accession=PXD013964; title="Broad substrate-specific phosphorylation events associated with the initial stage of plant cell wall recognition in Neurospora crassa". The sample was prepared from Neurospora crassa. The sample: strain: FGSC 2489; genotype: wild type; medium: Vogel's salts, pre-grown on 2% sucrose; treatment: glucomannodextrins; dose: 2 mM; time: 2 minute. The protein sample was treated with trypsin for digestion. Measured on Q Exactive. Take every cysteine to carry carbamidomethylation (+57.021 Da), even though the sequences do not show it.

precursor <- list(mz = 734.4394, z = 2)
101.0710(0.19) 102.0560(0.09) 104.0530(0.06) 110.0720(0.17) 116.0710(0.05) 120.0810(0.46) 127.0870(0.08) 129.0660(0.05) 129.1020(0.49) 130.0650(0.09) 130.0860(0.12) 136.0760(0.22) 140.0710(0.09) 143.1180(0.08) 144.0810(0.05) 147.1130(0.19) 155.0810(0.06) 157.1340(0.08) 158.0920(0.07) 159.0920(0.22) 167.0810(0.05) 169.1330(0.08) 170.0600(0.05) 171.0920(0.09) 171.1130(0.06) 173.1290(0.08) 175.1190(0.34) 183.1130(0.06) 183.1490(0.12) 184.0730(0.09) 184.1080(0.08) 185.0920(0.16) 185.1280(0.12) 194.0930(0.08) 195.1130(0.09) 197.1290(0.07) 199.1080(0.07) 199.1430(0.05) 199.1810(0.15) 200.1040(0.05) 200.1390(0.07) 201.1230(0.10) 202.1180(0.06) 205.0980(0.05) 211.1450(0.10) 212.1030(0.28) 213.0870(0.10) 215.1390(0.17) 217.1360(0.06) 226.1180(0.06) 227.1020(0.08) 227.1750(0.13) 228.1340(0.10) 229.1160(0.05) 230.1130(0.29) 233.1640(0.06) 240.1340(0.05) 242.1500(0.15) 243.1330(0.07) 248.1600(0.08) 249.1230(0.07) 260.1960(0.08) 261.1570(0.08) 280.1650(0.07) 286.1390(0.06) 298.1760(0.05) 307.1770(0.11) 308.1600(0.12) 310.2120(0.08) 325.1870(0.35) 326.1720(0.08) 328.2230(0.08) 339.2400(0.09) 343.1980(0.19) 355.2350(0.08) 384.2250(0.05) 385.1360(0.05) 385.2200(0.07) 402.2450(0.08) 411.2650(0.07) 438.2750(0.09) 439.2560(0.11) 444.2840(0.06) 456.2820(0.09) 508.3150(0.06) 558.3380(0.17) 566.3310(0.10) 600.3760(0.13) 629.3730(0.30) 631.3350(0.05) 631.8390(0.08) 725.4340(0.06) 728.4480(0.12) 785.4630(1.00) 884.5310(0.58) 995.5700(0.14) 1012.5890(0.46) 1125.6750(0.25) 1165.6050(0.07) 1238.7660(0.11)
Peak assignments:
mz,ion
101.0710,a_1
129.0660,internal-AG
143.1180,internal-VA-CO
158.0920,y_1-NH3
171.1130,internal-VA
175.1190,y_1
197.1290,internal-TL-H2O
199.1810,internal-LL-CO
200.1390,internal-QV-CO
202.1180,a_2
212.1030,b_2-H2O
213.0870,b_2-NH3
215.1390,internal-TL
227.1750,internal-LL
228.1340,internal-QV
230.1130,b_2
242.1500,internal-LQ
310.2120,internal-TLL-H2O
325.1870,b_3-H2O
326.1720,b_3-NH3
328.2230,internal-TLL
343.1980,b_3
355.2350,internal-LLQ
384.2250,internal-QVGV
385.2200,y_3-NH3
402.2450,y_3
438.2750,b_4-H2O
439.2560,b_4-NH3
456.2820,b_4
558.3380,y_5
566.3310,b_5-H2O
629.3730,y_6
725.4340,precursor-H2O^2
728.4480,y_7
785.4630,y_8
884.5310,y_9
995.5700,y_10-NH3
1012.5890,y_10
1125.6750,y_11
1238.7660,y_12
Proposed peptide: QTLLQVGVAGVNLR [0.99]
PTMs: none | Molecular formula: C64H114N20O19 | Monoisotopic mass: 1466.8569 Da | Bonds covered: 10 of 13 | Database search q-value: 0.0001 | Taxon: Neurospora crassa | Neutral mass: 1466.864 Da